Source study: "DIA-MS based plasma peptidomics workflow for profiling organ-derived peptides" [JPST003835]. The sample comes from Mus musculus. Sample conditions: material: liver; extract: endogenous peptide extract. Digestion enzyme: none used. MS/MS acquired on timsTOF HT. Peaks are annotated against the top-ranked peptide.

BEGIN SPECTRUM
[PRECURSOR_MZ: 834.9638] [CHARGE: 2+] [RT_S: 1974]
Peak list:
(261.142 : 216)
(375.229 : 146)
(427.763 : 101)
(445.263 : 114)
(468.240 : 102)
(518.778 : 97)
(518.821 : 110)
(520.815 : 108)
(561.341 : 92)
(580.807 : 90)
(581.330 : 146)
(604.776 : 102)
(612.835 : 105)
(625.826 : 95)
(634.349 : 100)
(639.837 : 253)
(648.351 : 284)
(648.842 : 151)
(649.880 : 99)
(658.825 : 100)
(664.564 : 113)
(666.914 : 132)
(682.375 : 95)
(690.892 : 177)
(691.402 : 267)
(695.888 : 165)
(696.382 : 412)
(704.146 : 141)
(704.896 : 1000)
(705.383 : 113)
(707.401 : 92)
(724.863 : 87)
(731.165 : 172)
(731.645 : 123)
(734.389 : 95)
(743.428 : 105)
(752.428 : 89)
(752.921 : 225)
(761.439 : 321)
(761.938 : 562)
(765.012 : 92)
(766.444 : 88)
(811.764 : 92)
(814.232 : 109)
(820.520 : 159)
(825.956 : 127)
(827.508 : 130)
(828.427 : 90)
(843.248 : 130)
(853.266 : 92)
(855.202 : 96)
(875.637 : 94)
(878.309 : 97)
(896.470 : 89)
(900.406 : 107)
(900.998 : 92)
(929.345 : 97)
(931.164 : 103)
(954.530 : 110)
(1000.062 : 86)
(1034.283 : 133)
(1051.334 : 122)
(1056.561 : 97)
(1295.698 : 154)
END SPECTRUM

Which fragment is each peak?
261.142: y2
445.263: y4
468.240: b4
581.330: b5
766.444: b7
954.530: b9
612.835: b12++
1295.698: b13
648.351: b13++
704.896: b14++
761.439: b15++
691.402: b6-H2O
639.837: b13-NH3++
695.888: b14-H2O++
696.382: b14-NH3++
752.428: b15-H2O++
752.921: b15-NH3++
825.956: precursor-H2O++
761.938: b15++ M+1

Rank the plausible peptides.
1. (-17.03)-QIKDLKGTSGNVALLE, almost certain

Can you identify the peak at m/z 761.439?
That's b15++ at m/z 761.439, in other words the first 15 residues (QIKDLKGTSGNVALL), charge 2+.

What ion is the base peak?
At m/z 704.896: b14++, corresponding to the first 14 residues (QIKDLKGTSGNVAL), charge 2+.

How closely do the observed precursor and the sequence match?
That is an error of +2.2 ppm, since the calculated m/z is 834.9620.